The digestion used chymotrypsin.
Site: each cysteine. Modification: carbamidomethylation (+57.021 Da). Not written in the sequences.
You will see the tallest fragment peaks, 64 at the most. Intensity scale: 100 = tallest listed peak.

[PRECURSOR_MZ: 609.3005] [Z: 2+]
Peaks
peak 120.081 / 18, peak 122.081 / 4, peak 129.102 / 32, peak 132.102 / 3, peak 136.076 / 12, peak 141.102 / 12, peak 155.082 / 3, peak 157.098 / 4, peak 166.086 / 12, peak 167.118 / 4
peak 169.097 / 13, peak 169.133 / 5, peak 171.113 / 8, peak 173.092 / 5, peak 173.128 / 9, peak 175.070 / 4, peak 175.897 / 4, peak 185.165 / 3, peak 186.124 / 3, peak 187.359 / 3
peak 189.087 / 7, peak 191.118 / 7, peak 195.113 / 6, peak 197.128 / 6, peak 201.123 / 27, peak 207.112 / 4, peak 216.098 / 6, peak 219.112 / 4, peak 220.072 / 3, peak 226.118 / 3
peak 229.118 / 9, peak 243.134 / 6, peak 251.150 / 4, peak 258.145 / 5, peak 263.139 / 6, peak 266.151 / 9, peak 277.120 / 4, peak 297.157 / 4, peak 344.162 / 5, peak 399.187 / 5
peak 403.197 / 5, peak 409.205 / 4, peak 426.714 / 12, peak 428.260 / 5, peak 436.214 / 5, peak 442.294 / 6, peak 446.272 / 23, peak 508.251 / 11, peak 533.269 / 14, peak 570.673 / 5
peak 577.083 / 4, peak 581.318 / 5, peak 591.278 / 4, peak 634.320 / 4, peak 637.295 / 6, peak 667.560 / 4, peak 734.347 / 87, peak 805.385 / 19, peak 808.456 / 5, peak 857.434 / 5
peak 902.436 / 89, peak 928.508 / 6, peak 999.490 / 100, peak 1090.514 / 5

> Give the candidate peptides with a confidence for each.
FAPPAPEGREF
Estimated probability: 0.99

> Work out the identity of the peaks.
y9 = 999.49 | y8 = 902.44 | y6 = 734.35 | y7 = 805.39 | immonium F = 120.08 | AP internal = 169.10 | AP-CO internal = 141.10 | y1 = 166.09 | y4 = 508.25 | APP internal = 266.15 | a2 = 191.12 | PP internal = 195.11 | y5 = 637.30 | y7^2+ = 403.20 | y2-H2O = 277.12 | PP-CO internal = 167.12 | b2 = 219.11

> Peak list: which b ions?
b2.

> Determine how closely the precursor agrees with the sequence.
A theoretical m/z of 609.3011 puts the error at -1.0 ppm.